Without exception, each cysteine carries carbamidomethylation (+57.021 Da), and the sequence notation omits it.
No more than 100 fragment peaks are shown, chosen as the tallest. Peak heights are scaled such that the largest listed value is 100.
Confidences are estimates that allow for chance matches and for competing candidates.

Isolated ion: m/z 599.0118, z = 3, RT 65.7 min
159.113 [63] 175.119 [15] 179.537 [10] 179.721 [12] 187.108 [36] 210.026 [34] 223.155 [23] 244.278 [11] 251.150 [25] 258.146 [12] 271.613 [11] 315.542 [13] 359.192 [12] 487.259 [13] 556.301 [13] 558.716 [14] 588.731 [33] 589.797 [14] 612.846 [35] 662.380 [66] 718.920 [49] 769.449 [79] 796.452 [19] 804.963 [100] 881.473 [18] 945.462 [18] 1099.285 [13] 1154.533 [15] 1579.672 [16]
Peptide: SVATIVINRKPEAPSGR, 99%
Modifications: none; Chemical formula: C77H135N25O24; Backbone bonds with an ion: 8 of 16; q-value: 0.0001; Observed mass: 1794.014 Da; Stretches of unproven order: S1-V2, N8-E12, A13-G16
Peaks accounted for:
y1	175.119
y5	487.259
y10++	556.301
y11++	612.846
y12++	662.380
y13++	718.920
y14++	769.449
y15++	804.963
b2	187.108
b3	258.146
b4	359.192
y15-NH3++	796.452
a2	159.113

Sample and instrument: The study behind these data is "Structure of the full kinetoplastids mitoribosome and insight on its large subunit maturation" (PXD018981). The study's record names Leishmania tarentolae and Trypanosoma cruzi cruzi. The protease here was trypsin. Data acquired on Q Exactive.